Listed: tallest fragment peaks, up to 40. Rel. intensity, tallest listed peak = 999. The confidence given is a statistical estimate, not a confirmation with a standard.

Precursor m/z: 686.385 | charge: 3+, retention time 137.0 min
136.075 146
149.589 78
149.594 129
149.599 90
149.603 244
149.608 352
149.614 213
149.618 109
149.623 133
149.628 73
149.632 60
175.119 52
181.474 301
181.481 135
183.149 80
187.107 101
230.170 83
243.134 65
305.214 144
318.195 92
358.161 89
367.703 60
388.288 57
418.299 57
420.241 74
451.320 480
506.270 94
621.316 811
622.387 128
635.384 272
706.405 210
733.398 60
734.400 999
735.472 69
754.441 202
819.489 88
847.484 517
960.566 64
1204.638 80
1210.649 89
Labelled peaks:
451.320	y1
754.441	y3
420.241	b1
621.316	b3
734.400	b4
847.484	b5
960.566	b6
1204.638	b8
635.384	y2-H2O
706.405	a4
819.489	a5
243.134	int LE
358.161	int LED
305.214	cleaved tag
Suggested sequence: [+304.2071]-DSNLLLEDVTW[+15.9949]K[+304.2071]
How sure: likely, 75%
Other possibilities: nothing close

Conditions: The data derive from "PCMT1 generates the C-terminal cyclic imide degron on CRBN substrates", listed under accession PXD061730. The study covers Homo sapiens and Mus musculus. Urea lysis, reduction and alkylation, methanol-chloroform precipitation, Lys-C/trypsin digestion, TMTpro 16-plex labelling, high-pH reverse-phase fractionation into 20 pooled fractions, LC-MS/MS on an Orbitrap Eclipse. The sample: run type: fraction series; material: hippocampus; tmt channels: wild type and Crbn knockout mice (4 each); fraction: 7. The peptides result from digestion with trypsin. Instrument: Orbitrap Eclipse, HCD.